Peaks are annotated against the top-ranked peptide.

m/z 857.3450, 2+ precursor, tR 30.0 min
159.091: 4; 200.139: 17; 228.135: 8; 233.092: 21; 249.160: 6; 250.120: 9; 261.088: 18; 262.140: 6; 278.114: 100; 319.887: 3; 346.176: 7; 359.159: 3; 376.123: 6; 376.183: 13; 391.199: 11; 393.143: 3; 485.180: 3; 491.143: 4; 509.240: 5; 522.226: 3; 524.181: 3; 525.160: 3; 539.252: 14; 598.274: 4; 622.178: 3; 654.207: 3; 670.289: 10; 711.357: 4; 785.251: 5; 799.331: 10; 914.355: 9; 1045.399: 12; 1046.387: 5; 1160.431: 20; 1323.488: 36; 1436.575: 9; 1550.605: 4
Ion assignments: y2 +DK (262.140) | y3 +N (376.183) | y4 +Y (539.252) | y5 +M (670.289) | y6 +E (799.331) | y7 +D (914.355) | y8 +M (1045.399) | y9 +D (1160.431) | y10 +Y (1323.488) | y11 +I (1436.575) | y12 +N (1550.605) | b2 +YN (278.114) | b3 +I (391.199) | y3-NH3 (359.159) | y4-NH3 (522.226) | b2-NH3 (261.088) | a2 (250.120) | internal-NI-CO (200.139) | internal-NI (228.135) | internal-YND (393.143) | internal-DMDE (491.143) | internal-MYND (524.181)
First choice: YNIYDMDEMYNDK (0.99)
Elemental formula: C74H104N16O27S2
Calculated mass: 1712.6698 Da
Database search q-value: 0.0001
Precursor neutral mass: 1712.675 Da
Residues whose order the peaks leave open: D12-K13

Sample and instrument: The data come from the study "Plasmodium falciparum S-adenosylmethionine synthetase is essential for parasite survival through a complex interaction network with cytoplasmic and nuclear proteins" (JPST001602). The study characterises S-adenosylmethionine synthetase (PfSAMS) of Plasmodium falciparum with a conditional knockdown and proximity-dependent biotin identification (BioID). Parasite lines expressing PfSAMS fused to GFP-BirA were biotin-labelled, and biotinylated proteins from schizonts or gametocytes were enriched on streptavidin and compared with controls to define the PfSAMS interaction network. Conditions of this sample: organism: Plasmodium falciparum; strain: NF54; extract: streptavidin pull-down of biotinylated proteins; method: nanoLC-MS/MS Orbitrap Exploris 480 DDA positive mode. The digestion used trypsin. Precursors were fragmented using HCD.